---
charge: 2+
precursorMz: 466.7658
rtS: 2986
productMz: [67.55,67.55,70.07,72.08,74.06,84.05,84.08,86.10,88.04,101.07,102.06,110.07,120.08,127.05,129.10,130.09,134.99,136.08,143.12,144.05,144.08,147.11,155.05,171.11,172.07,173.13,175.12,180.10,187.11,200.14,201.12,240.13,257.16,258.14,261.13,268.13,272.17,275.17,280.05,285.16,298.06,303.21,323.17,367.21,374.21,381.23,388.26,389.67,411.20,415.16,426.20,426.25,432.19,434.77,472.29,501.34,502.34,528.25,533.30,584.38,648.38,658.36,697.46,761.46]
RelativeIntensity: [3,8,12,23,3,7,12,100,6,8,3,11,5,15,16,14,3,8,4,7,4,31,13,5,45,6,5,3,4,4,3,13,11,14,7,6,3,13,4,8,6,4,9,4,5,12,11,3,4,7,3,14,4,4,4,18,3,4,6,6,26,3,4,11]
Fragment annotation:
| m/z | ion |
|---|---|
| 84.05 | imm Q-NH3 |
| 84.08 | imm K-NH3 |
| 86.10 | imm L/I |
| 101.07 | imm Q |
| 129.10 | y1-H2O |
| 130.09 | y1-NH3 |
| 144.08 | a2 |
| 147.11 | y1 |
| 155.05 | b2-NH3 |
| 172.07 | b2 |
| 257.16 | a3 |
| 258.14 | y2-NH3 |
| 261.13 | internal-IM[+15.9949] |
| 268.13 | b3-NH3 |
| 275.17 | y2 |
| 285.16 | b3 |
| 374.21 | internal-IM[+15.9949]L |
| 381.23 | y6(2+) |
| 388.26 | y3 |
| 415.16 | b4-NH3 |
| 432.19 | b4 |
| 434.77 | precursor-CH4SO(2+) |
| 501.34 | y4 |
| 528.25 | b5-NH3 |
| 584.38 | y5-CH4SO |
| 648.38 | y5 |
| 658.36 | b6 |
| 697.46 | y6-CH4SO |
| 761.46 | y6 |
Likeliest peptide: GNIM[+15.9949]LLQK
Posterior probability: 0.99
Modifications: oxidation on M4; Elemental formula: C40H73N11O12S; Monoisotopic mass: 931.5161 Da; Precursor error: +1.0 ppm; Matched intensity: 66%; Bonds covered: 6 of 7; Stretches of unproven order: G1-N2

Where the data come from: The study's record names Caenorhabditis briggsae and Pristionchus pacificus. Sample details: material: whole animals (gravid adults); genotype: wild type; treatment: IgG control (rabbit IgG); time: adult; extract: immunoprecipitation. The digest was prepared with trypsin. Peptides were fragmented with HCD and the spectra were recorded on Q Exactive Plus.